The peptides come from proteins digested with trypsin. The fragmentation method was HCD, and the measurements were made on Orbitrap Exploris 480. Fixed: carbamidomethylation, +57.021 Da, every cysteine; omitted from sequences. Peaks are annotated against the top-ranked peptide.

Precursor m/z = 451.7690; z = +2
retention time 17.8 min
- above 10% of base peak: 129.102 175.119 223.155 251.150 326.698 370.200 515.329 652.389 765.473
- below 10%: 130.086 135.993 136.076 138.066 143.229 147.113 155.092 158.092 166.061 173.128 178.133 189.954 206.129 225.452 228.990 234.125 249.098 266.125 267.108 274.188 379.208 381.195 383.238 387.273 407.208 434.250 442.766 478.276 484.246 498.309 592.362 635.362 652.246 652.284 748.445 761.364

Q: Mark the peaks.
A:
175.12: y1
274.19: y2
387.27: y3
515.33: y4
652.39: y5
326.70: y5^2
765.47: y6
383.24: y6^2
251.15: b2
158.09: y1-NH3
498.31: y4-NH3
635.36: y5-NH3
748.45: y6-NH3
370.20: b3-H2O
223.16: a2
442.77: p-H2O^2
266.13: HQ internal
379.21: LHQ internal
478.28: HQLV internal

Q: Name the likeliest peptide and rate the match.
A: HLHQLVR
Certainty: 99%

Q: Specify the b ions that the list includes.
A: b2.